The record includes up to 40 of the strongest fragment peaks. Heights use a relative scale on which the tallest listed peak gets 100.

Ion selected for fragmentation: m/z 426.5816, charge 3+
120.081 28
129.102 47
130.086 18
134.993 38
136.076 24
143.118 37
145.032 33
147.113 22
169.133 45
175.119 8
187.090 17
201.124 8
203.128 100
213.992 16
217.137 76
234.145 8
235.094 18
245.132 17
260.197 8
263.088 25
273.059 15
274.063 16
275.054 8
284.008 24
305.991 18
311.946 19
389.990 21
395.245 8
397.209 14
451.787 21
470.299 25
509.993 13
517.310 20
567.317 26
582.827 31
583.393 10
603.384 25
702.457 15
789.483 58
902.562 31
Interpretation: IMMLSVLKNTK
Match confidence: near certain
Modifications: none
Chemical formula: C56H104N14O15S2
Monoisotopic mass: 1276.7247 Da
Error: -1.4 ppm
Share of listed intensity explained: 38%
Protein's organism: Homo sapiens
Observed mass: 1276.723 Da
Stretches of unproven order: L7-T10
Annotation:
y1-H2O	129.10
y1-NH3	130.09
y1	147.11
a2	217.14
b2	245.13
y7++	395.25
y8++	451.79
y9++	517.31
y10++	582.83
y5	603.38
y6	702.46
y7	789.48
y8	902.56

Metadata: Sampled organism(s): Homo sapiens. The digest was prepared with trypsin. Fragment ions were generated by HCD.